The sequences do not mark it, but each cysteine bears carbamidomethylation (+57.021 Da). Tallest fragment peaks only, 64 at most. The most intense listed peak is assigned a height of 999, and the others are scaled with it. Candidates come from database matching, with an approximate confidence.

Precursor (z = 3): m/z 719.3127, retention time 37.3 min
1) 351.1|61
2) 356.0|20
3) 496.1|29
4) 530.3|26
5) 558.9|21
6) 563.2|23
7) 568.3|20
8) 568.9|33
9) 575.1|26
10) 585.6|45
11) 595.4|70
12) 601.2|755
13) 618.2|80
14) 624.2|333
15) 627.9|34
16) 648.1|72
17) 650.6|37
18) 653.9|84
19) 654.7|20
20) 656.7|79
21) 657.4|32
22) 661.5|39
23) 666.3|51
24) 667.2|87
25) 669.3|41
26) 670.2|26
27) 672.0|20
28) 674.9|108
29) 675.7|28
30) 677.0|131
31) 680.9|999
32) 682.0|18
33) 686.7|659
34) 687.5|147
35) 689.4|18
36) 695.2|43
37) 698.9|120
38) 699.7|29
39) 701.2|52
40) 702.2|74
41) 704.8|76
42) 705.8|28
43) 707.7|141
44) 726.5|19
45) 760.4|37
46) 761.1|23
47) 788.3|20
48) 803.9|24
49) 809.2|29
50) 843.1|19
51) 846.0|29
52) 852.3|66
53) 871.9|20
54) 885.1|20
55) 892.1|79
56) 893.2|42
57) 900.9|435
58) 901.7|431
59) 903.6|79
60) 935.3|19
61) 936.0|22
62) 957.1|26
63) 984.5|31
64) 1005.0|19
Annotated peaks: y(3) at 351.1 | y(16)+++ at 601.2 | y(17)-H3PO4+++ at 624.2 | b(12)-NH3++ or b(12)-H2O++ at 667.2 | precursor-H3PO4+++ at 686.7 | y(13)++ at 760.4 | b(15)++ at 846.0 | y(16)++ at 900.9 | y(17)++ at 984.5
Plausible peptides: {"TSS[Phospho]PPSSPQHS[Phospho]PALRDFGK": "70%", "TSS[Phospho]PPSS[Phospho]PQHSPALRDFGK": "20%"}
The site of the modification is ambiguous.
From protein: PR domain zinc finger protein 2 (Prdm2, A2A7B5) | Position in protein: 733-751 | Organism: Mus musculus

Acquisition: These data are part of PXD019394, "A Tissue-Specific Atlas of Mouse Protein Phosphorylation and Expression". The sample is from Mus musculus. The peptides come from proteins digested with trypsin. The peptide ions were fragmented by CID; the mass spectrometer was LTQ Orbitrap. The fragment scans are low resolution (about ±0.5 m/z).